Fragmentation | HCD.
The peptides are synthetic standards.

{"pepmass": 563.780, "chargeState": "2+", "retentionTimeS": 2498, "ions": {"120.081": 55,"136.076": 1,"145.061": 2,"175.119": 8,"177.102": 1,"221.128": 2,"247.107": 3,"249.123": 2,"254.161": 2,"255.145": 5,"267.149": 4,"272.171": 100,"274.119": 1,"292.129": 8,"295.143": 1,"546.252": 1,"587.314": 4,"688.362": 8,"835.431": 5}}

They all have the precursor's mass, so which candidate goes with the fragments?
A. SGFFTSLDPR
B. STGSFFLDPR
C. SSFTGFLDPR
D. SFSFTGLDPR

SGFFTSLDPR, choice A. Matched b and y ions stand at 7 for A, 2 for B, 2 for C and 2 for D.

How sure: 99%
Marked peaks:
| m/z | ion |
|---|---|
| 120.081 | imm. F |
| 145.061 | b2 |
| 175.119 | y1 |
| 221.128 | FT-CO internal |
| 249.123 | FT internal |
| 254.161 | y2-H2O |
| 255.145 | y2-NH3 |
| 267.149 | FF-CO internal |
| 272.171 | y2 |
| 274.119 | b3-H2O |
| 292.129 | b3 |
| 295.143 | FF internal |
| 587.314 | y5 |
| 688.362 | y6 |
| 835.431 | y7 |